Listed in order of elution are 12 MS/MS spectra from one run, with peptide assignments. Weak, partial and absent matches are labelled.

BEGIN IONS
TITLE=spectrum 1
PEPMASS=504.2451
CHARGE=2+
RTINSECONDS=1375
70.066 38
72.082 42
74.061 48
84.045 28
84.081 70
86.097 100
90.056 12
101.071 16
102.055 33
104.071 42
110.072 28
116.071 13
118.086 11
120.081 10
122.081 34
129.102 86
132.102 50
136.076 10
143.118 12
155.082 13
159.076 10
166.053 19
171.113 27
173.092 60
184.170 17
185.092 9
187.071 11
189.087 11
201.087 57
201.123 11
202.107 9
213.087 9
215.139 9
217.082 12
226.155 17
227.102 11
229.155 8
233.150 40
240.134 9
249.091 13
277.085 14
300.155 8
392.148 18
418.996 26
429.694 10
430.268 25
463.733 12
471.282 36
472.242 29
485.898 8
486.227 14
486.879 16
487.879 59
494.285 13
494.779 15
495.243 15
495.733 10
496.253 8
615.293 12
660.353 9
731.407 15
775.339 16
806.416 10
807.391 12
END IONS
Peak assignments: 74.061 = imm. T | 84.045 = imm. E-H2O | 84.081 = imm. K-NH3 | 86.097 = imm. L/I | 101.071 = imm. Q | 102.055 = imm. E | 132.102 = y1 | 213.087 = b2-CH4SO | 215.139 = y2-H2O | 233.150 = y2 | 249.091 = a2 | 277.085 = b2 | 429.694 = b8-H2O^2 | 472.242 = y5-NH3 | 495.243 = precursor-H2O^2 | 495.733 = precursor-NH3^2 | 731.407 = y7 | 775.339 = b7
First choice: M[+15.9949]ENKAGQTL [90%]
Explained intensity: 36% | Taxon: Homo sapiens

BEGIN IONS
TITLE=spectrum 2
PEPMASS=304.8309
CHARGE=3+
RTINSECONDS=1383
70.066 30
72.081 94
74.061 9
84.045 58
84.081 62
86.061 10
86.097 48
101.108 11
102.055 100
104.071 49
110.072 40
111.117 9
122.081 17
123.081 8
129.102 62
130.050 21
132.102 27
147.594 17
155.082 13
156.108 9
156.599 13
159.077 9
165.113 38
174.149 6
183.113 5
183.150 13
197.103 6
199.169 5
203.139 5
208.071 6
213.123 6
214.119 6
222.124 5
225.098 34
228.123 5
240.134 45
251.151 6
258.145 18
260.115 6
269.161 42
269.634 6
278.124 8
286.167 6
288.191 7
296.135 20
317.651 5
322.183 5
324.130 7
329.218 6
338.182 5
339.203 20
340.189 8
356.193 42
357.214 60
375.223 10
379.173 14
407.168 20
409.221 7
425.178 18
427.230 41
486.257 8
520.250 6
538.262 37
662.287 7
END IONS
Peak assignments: 72.081 = imm. V | 84.045 = imm. E-H2O | 84.081 = imm. K-NH3 | 86.097 = imm. L/I | 101.108 = a1 | 102.055 = imm. E | 110.072 = imm. H | 132.102 = y1 | 159.077 = int AS | 197.103 = int SH-CO | 214.119 = y4^2 | 225.098 = int SH | 240.134 = b2-H2O | 251.151 = y2-H2O | 258.145 = b2 | 269.161 = y2 | 269.634 = y5-H2O^2 | 278.124 = int ASH-H2O | 296.135 = int ASH | 329.218 = a3 | 338.182 = y3-H2O | 339.203 = b3-H2O | 340.189 = b3-NH3 | 356.193 = y3 | 357.214 = b3 | 409.221 = y4-H2O | 425.178 = int EASH | 427.230 = y4 | 486.257 = b4 | 538.262 = y5-H2O
First choice: KEVEASHL [99%]
Explained intensity: 66% | Taxon: Homo sapiens

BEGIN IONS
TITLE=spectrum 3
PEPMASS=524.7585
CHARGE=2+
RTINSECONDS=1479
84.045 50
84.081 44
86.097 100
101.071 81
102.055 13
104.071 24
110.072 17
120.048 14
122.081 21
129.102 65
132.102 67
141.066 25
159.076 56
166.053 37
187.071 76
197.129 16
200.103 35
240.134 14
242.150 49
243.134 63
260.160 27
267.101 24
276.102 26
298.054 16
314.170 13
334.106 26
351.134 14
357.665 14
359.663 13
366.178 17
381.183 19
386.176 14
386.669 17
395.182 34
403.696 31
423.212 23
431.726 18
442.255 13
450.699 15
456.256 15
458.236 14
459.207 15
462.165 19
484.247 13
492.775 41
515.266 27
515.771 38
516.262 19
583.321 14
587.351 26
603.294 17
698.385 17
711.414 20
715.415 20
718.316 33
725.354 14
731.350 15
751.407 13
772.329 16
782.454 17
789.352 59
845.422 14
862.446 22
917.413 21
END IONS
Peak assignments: 84.045 = imm. E-H2O | 84.081 = imm. K-NH3 | 86.097 = imm. L/I | 101.071 = imm. Q | 102.055 = imm. E | 132.102 = y1 | 159.076 = a2 | 187.071 = b2 | 200.103 = int QA | 242.150 = y2-H2O | 243.134 = y2-NH3 | 260.160 = y2 | 276.102 = int M[+15.9949]Q | 314.170 = y3-NH3 | 334.106 = b3 | 359.663 = b6^2 | 386.176 = b7-H2O^2 | 386.669 = b7-NH3^2 | 395.182 = b7^2 | 423.212 = y7-NH3^2 | 431.726 = y7^2 | 450.699 = b8-NH3^2 | 456.256 = int QKQA | 459.207 = b8^2 | 462.165 = b4 | 587.351 = y5 | 698.385 = y6-NH3 | 715.415 = y6 | 718.316 = b6 | 725.354 = b7-CH4SO | 772.329 = b7-NH3 | 789.352 = b7 | 845.422 = y7-NH3 | 862.446 = y7 | 917.413 = b8
First choice: GEM[+15.9949]QKQAQL [99%]
Explained intensity: 65% | Taxon: Homo sapiens

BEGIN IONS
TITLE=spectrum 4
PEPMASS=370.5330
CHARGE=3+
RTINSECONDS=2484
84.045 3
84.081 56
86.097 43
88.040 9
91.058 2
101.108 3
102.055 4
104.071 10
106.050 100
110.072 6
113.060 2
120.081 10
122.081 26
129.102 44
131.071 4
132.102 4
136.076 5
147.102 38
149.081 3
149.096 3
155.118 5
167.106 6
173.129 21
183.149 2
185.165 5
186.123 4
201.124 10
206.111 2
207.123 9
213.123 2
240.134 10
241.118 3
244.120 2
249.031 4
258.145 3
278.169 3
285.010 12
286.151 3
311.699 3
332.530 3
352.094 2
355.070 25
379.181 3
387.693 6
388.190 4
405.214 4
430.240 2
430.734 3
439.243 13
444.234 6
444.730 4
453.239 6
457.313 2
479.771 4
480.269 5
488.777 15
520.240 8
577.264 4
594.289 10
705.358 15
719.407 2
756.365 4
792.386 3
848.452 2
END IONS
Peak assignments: 84.045 = imm. E-H2O | 84.081 = imm. K-NH3 | 86.097 = imm. L/I | 88.040 = y1-H2O | 101.108 = a1 | 102.055 = imm. E | 106.050 = y1 | 120.081 = imm. F | 240.134 = b2-H2O | 241.118 = b2-NH3 | 258.145 = b2 | 387.693 = b7-H2O^2 | 388.190 = b3-NH3 | 405.214 = b3 | 444.234 = b8-H2O^2 | 444.730 = b8-NH3^2 | 453.239 = b8^2 | 520.240 = b4 | 577.264 = b5 | 705.358 = b6 | 792.386 = b7
First choice: KEFDGKSLVS [99%]
Explained intensity: 47%

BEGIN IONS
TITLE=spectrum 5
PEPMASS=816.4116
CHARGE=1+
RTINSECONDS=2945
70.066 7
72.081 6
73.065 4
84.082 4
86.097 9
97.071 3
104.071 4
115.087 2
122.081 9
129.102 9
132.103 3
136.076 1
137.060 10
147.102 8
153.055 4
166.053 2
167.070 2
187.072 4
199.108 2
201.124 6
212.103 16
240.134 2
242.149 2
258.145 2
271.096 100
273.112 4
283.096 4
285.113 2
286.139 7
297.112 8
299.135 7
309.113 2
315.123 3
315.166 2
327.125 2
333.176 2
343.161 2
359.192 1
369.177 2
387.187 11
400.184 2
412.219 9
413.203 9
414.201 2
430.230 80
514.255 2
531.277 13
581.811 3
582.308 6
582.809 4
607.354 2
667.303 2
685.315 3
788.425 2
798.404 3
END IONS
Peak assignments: 70.066 = imm. P | 72.081 = imm. V | 86.097 = imm. L/I | 132.103 = y1 | 187.072 = b2 | 199.108 = int TP | 201.124 = y2-H2O | 212.103 = int PN | 258.145 = a3 | 286.139 = b3 | 299.135 = int PNS | 315.166 = y3-H2O | 333.176 = y3 | 359.192 = a4 | 369.177 = b4-H2O | 387.187 = b4 | 400.184 = int TPNS | 412.219 = y4-H2O | 413.203 = y4-NH3 | 430.230 = y4 | 514.255 = y5-NH3 | 531.277 = y5 | 667.303 = b7-H2O | 685.315 = b7 | 798.404 = precursor-H2O
First choice: GEVTPNSL [99%]
Explained intensity: 50% | Taxon: Homo sapiens

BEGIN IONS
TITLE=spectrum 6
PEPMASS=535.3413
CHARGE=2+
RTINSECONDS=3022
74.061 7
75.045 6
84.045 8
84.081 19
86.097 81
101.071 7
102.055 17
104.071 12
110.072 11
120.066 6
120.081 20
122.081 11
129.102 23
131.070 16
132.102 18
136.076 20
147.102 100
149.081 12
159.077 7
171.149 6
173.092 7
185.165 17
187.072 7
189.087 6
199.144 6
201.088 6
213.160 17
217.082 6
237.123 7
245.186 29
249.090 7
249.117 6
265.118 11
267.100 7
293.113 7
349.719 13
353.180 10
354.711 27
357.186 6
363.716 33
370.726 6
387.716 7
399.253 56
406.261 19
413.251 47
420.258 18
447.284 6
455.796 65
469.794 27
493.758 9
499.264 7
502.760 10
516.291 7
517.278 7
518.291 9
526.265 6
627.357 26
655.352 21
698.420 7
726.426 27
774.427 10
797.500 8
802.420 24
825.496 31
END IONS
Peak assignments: 84.045 = imm. E-H2O | 84.081 = imm. K-NH3 | 86.097 = imm. L/I | 102.055 = imm. E | 132.102 = y1 | 245.186 = y2 | 354.711 = b6-H2O^2 | 363.716 = b6^2 | 413.251 = b7^2 | 469.794 = b8^2 | 499.264 = b4 | 627.357 = b5 | 726.426 = b6 | 797.500 = a7 | 825.496 = b7
First choice: REVNKVVIL [99%]
Explained intensity: 37% | Taxon: Homo sapiens

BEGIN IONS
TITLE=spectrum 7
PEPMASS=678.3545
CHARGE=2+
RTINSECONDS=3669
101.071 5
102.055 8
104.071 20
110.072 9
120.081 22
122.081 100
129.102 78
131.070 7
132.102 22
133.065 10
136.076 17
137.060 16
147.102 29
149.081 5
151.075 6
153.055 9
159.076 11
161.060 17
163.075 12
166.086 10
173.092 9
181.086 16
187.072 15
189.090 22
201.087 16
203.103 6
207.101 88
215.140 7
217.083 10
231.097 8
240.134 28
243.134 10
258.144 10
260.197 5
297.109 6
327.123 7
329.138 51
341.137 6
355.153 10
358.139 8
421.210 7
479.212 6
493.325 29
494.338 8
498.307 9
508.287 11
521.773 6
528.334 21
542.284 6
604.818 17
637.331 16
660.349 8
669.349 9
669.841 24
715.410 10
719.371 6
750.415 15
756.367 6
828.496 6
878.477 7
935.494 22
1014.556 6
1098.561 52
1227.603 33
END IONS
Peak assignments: 101.071 = imm. Q | 102.055 = imm. E | 120.081 = imm. F | 136.076 = imm. Y | 166.086 = y1 | 240.134 = b2-H2O | 258.144 = b2 | 421.210 = b3 | 508.287 = y4 | 637.331 = y5 | 669.349 = precursor-H2O^2 | 669.841 = precursor-NH3^2 | 719.371 = b6 | 750.415 = y6 | 878.477 = y7 | 935.494 = y8 | 1098.561 = y9 | 1227.603 = y10
First choice: KEYGQIESVRF [99%]
Explained intensity: 28% | Taxon: Homo sapiens

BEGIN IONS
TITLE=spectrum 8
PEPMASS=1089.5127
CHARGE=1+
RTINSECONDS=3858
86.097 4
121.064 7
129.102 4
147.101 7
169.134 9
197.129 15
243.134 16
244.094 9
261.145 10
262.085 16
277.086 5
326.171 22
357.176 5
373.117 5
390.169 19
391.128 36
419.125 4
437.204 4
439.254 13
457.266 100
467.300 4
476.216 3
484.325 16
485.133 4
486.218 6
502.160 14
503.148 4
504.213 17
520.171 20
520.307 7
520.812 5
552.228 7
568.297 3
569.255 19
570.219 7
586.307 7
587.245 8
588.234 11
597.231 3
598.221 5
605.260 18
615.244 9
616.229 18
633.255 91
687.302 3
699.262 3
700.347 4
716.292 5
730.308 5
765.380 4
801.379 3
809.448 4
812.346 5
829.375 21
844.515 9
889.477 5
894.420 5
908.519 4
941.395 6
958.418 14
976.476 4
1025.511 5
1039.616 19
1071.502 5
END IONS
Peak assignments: 86.097 = imm. L/I | 243.134 = b2 | 326.171 = b3-CH4SO | 390.169 = b3 | 476.216 = a4 | 504.213 = b4 | 568.297 = y5-H2O | 586.307 = y5 | 699.262 = b6-NH3 | 700.347 = y6 | 716.292 = b6 | 829.375 = y7-H2O | 894.420 = b8-CH4SO | 941.395 = b8-NH3 | 958.418 = b8 | 1025.511 = precursor-CH4SO | 1071.502 = precursor-H2O
First choice: LEM[+15.9949]NDPELL [65%]; else LEM[+15.9949]NDPLEL [35%]
These differ by one swap of neighbours.

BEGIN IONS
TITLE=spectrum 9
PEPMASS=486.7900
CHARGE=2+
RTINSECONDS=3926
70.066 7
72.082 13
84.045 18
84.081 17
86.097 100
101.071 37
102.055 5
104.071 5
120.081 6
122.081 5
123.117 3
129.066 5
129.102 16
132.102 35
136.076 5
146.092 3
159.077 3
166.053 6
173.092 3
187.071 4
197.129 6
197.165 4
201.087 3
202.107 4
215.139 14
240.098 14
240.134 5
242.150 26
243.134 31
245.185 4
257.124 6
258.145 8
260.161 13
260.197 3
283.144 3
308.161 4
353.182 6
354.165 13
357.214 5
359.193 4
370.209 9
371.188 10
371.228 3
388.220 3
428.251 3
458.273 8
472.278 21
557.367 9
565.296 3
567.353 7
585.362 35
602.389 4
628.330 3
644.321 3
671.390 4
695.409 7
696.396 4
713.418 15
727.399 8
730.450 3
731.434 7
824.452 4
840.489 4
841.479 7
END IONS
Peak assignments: 84.045 = imm. E-H2O | 84.081 = imm. K-NH3 | 86.097 = imm. L/I | 101.071 = imm. Q | 102.055 = imm. E | 132.102 = y1 | 197.129 = int TL-H2O | 215.139 = int TL | 240.134 = b2-H2O | 242.150 = y2-H2O | 243.134 = y2-NH3 | 257.124 = int QQ | 258.145 = b2 | 260.161 = y2 | 357.214 = b6^2 | 359.193 = b3 | 370.209 = y3-H2O | 388.220 = y3 | 472.278 = b4 | 557.367 = a5 | 567.353 = b5-H2O | 585.362 = b5 | 695.409 = b6-H2O | 696.396 = b6-NH3 | 713.418 = b6 | 824.452 = b7-NH3 | 841.479 = b7
First choice: KETLIQQL [99%]
Explained intensity: 69% | Taxon: Homo sapiens

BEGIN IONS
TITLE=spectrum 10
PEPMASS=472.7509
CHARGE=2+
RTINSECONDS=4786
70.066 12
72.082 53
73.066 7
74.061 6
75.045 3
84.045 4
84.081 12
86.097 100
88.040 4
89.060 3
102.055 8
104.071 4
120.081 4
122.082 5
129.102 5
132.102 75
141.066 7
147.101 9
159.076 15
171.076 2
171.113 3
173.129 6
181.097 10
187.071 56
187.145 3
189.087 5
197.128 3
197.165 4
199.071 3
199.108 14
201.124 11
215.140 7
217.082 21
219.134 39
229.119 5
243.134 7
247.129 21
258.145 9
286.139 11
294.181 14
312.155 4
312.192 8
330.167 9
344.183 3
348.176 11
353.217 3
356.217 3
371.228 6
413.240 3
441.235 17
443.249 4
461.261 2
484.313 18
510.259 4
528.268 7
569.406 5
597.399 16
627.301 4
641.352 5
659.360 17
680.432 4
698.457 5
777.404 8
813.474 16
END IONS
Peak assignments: 70.066 = imm. P | 72.082 = imm. V | 74.061 = imm. T | 84.045 = imm. E-H2O | 86.097 = imm. L/I | 102.055 = imm. E | 132.102 = y1 | 159.076 = a2 | 171.113 = int PT-CO | 181.097 = int PT-H2O | 187.071 = b2 | 187.145 = int TI-CO | 189.087 = int ES-CO | 197.128 = int VP | 199.071 = int ES-H2O | 199.108 = int PT | 201.124 = y2-H2O | 215.140 = int TI | 217.082 = int ES | 219.134 = y2 | 229.119 = int EV | 243.134 = int IE | 258.145 = a3 | 286.139 = b3 | 294.181 = int PTI-H2O | 312.192 = int PTI | 330.167 = y3-H2O | 344.183 = int TIE | 348.176 = y3 | 441.235 = int PTIE | 443.249 = y4-H2O | 461.261 = y4 | 528.268 = int PTIES | 641.352 = y6-H2O | 659.360 = y6
First choice: GEVPTIESL [99%]
Explained intensity: 75% | Taxon: Homo sapiens
Looks chimeric with: KELLITDL (2+, m/z 472.79): 247.129 = y2 | 371.228 = b3 | 484.313 = b4 | 597.399 = b5 | 813.474 = b7

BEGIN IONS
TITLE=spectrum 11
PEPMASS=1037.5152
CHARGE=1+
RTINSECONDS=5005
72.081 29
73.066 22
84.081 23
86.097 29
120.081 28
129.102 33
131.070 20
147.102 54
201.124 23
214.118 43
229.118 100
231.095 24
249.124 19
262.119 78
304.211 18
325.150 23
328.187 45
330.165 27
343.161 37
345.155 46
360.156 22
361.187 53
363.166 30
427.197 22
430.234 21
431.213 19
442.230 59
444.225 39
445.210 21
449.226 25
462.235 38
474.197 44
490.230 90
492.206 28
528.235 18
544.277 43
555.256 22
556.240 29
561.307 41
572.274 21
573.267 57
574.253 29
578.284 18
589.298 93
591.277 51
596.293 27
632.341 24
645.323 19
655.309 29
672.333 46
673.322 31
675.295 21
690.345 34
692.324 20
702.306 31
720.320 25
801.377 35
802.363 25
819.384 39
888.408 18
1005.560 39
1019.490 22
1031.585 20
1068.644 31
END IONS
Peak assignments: 72.081 = imm. V | 86.097 = imm. L/I | 120.081 = imm. F | 201.124 = a2 | 229.118 = b2 | 325.150 = int EVN-H2O | 328.187 = b3 | 330.165 = y3-H2O | 343.161 = int EVN | 345.155 = int NFT-H2O | 361.187 = int VNF | 363.166 = int NFT | 431.213 = y4-H2O | 442.230 = b4 | 449.226 = y4 | 462.235 = int VNFT | 490.230 = int EVNF | 492.206 = int NFTE | 561.307 = a5 | 572.274 = b5-NH3 | 578.284 = y5-H2O | 589.298 = b5 | 596.293 = y5 | 672.333 = b6-H2O | 673.322 = b6-NH3 | 690.345 = b6 | 692.324 = y6-H2O | 801.377 = b7-H2O | 802.363 = b7-NH3 | 819.384 = b7 | 888.408 = b8-H2O
First choice: VEVNFTESL [98%]
Explained intensity: 54% | Taxon: Homo sapiens

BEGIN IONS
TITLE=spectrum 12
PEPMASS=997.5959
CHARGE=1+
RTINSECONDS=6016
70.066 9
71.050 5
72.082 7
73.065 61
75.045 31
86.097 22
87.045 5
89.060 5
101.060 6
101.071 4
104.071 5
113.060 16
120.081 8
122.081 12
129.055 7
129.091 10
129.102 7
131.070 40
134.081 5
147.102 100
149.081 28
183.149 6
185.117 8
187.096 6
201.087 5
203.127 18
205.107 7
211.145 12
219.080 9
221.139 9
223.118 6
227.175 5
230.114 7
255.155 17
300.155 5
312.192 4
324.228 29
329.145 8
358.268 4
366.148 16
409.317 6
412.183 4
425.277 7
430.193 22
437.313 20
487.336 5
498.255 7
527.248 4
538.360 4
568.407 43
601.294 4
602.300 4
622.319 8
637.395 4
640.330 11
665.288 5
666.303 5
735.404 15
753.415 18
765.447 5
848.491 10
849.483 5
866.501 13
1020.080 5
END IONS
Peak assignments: 70.066 = imm. P | 86.097 = imm. L/I | 101.071 = imm. Q | 201.087 = b2 | 227.175 = y2-H2O | 312.192 = int TPI | 324.228 = int PIL | 329.145 = b3 | 358.268 = y3 | 412.183 = b4-H2O | 425.277 = int TPIL | 430.193 = b4 | 437.313 = int PILL | 527.248 = b5 | 568.407 = y5 | 622.319 = b6-H2O | 640.330 = b6 | 735.404 = b7-H2O | 753.415 = b7 | 848.491 = b8-H2O | 866.501 = b8
First choice: AEQTPILLL [99%]
Explained intensity: 33% | Taxon: Homo sapiens

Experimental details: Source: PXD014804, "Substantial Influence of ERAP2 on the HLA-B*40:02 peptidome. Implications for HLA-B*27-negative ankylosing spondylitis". The sample was taken from Homo sapiens. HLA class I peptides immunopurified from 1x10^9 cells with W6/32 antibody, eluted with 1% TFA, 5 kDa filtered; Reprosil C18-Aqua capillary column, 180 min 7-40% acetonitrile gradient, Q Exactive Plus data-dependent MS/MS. Sample details: strain: HMy2.C1R transfected with HLA-B*40:02; material: B lymphoblastoid cells; extract: HLA class I-bound peptides (W6/32 immunoaffinity, acid elution). Digestion enzyme: none used. The peptide ions were fragmented by HCD.